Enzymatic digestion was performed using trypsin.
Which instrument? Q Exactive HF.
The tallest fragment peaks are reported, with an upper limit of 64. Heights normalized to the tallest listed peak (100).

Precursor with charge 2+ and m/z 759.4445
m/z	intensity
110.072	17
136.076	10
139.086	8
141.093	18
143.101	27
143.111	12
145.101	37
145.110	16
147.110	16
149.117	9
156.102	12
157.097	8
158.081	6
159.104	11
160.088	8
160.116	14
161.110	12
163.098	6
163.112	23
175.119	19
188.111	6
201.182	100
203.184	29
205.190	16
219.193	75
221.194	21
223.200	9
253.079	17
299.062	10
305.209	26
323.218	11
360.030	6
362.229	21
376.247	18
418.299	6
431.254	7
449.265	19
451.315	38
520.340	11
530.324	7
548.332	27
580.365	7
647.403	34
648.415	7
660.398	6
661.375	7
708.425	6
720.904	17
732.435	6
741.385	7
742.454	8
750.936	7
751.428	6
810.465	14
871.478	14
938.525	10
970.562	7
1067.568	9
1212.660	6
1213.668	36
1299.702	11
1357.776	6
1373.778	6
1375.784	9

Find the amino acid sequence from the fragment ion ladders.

The neutral mass of the precursor (m/z 759.4445, 2+) is 1516.874 Da.

Beginning at water plus a proton (19.018), read the y ions from the C-terminus:
y1 451.315: +432.297 = K(+304.21)
y2 580.365: +129.050 = E
y3 708.425: +128.060 = Q
y4 871.478: +163.053 = Y
y5 970.562: +99.084 = V
MH+ - last y ion: 547.32 = maybe G + W, or R + S, after taking off the terminal +304.21; order not shown

Stepping through the b ions from the N-terminus, beginning from a proton (1.007):
b1 362.229: +361.222 = G with the terminal +304.21
b2 449.265: +87.036 = S
b3 548.332: +99.067 = V
b4 647.403: +99.071 = V
b5 810.465: +163.062 = Y
b6 938.525: +128.060 = Q
b7 1067.568: +129.043 = E
MH+ minus water minus the last b ion: 432.30 = K(+304.21)

Matched peptide: (+304.21)-GSVVYQEK(+304.21). Calculated mass: 1516.871 Da.

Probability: 99%
Peak annotations:
136.076,Imm-Y
362.229,b1+
431.254,b2-H2O+
449.265,b2+
451.315,y1+
520.340,a3+
530.324,b3-H2O+
548.332,b3+
580.365,y2+
647.403,b4+
708.425,y3+
750.936,precursor-NH3++
810.465,b5+
871.478,y4+
938.525,b6+
970.562,y5+
1067.568,b7+